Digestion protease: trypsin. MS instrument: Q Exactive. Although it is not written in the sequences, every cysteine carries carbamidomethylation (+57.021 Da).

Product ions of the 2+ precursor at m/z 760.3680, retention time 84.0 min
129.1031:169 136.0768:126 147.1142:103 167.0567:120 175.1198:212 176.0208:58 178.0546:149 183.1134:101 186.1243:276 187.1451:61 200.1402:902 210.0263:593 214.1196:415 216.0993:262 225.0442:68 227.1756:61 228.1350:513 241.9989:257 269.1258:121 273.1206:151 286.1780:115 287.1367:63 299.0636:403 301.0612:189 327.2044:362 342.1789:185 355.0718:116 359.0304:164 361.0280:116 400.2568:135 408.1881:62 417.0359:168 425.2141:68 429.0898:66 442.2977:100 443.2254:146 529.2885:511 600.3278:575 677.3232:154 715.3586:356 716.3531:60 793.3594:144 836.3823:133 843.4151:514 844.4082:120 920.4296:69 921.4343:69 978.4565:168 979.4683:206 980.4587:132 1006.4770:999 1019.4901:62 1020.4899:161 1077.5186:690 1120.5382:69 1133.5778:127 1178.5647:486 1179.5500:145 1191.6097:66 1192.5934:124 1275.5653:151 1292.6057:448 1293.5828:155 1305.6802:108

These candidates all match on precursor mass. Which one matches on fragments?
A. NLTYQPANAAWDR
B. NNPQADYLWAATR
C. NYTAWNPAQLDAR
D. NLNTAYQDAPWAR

D.

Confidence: confident, 99%
Fragment assignments: 136.0768 = imm(Y), 175.1198 = y(1), 200.1402 = a(2), 216.0993 = NT internal, 228.1350 = b(2), 269.1258 = NTA-H2O internal, 287.1367 = NTA internal, 342.1789 = b(3), 425.2141 = b(4)-H2O, 443.2254 = b(4), 529.2885 = y(4), 600.3278 = y(5), 677.3232 = b(6), 715.3586 = y(6), 843.4151 = y(7), 1006.4770 = y(8), 1077.5186 = y(9), 1178.5647 = y(10), 1292.6057 = y(11)